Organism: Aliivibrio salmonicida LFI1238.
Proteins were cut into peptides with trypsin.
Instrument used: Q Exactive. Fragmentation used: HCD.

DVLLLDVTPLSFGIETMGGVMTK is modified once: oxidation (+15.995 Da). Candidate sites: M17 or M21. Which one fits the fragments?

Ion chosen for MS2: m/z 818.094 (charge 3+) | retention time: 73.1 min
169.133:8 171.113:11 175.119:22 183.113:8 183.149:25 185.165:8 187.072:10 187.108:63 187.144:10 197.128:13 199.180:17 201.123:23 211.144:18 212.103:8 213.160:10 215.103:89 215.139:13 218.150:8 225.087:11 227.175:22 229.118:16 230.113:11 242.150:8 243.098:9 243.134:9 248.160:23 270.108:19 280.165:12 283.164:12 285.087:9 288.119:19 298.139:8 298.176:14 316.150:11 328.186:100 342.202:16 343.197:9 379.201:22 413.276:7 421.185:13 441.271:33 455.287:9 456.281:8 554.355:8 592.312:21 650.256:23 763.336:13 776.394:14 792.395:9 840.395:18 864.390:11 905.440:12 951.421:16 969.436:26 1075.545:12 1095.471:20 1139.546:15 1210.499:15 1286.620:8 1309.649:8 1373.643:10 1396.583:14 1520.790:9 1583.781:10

Modification site M17, peptide DVLLLDVTPLSFGIETM(+15.99)GGVMTK. The observation of y3+ at 379.201 and y6+ at 592.312 is consistent with M17 and inconsistent with M21.

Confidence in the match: 99%
Peak identities:
171.113,int(GI)
183.113,int(VT-H2O)
183.149,int(PL-CO)
185.165,int(VL-CO)
187.108,a2+
199.180,int(LL-CO)
201.123,int(VT)
211.144,int(PL)
213.160,int(VL)
215.103,b2+
215.139,int(IE-CO)
227.175,int(LL)
229.118,int(LD)
243.134,int(IE)
248.160,y2+
280.165,int(VTP-H2O)
298.139,int(DVT-H2O)
298.176,int(VTP)
316.150,int(DVT)
328.186,b3+
342.202,int(LLD)
379.201,y3+
413.276,a4+
441.271,b4+
455.287,int(LLLD)
554.355,b5+
592.312,y6+
776.394,y8-CH4SO+
792.395,y15++
840.395,y8+
905.440,y9-CH4SO+
951.421,y9-H2O+
969.436,y9+
1075.545,y11-CH4SO+
1139.546,y11+
1286.620,y12+
1309.649,y13-CH4SO+
1373.643,y13+
1583.781,y15+
Looks chimeric with: DATLSLTQLIWDGSSTINDMDR, 3+, precursor 818.06. Ions: y1+ 175.119, b2+ 187.072, b3+ 288.119, y3+ 421.185, y5+ 650.256, y6+ 763.336, y7+ 864.390, y10+ 1095.471, y11+ 1210.499, y12+ 1396.583